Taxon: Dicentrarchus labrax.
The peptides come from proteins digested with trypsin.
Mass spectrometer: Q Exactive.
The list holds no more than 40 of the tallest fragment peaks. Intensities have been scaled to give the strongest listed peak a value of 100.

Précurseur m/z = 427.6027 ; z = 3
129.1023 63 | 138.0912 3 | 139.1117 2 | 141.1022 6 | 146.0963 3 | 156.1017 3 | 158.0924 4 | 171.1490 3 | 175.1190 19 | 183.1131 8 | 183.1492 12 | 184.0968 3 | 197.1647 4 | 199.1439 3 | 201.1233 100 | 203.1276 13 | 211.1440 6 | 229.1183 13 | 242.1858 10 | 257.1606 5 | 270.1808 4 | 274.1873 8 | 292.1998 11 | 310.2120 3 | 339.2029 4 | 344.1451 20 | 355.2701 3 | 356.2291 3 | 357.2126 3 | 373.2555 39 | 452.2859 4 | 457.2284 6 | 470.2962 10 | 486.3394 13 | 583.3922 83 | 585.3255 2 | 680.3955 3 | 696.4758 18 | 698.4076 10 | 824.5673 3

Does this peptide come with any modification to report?
None to report.

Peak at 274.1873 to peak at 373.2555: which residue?
Observed 99.0682, residue mass 99.0684, matched to valine (V).

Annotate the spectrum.
- 175.1190: y1 +R
- 274.1873: y2 +V
- 373.2555: y3 +V
- 486.3394: y4 +I
- 583.3922: y5 +P
- 292.1998: y5++
- 696.4758: y6 +I
- 824.5673: y7 +K
- 229.1183: b2 +DL
- 344.1451: b3 +D
- 457.2284: b4 +L
- 585.3255: b5 +K
- 698.4076: b6 +I
- 158.0924: y1-NH3
- 257.1606: y2-NH3
- 356.2291: y3-NH3
- 680.3955: b6-H2O
- 201.1233: a2
- 171.1490: internal VV-CO
- 183.1492: internal IP-CO
- 199.1439: internal VV
- 211.1440: internal IP
- 242.1858: internal LK
- 310.2120: internal PIV
- 355.2701: internal LKI
- 357.2126: internal DLK
- 470.2962: internal LDLK

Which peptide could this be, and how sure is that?
  DLDLKIPIVVR (0.99)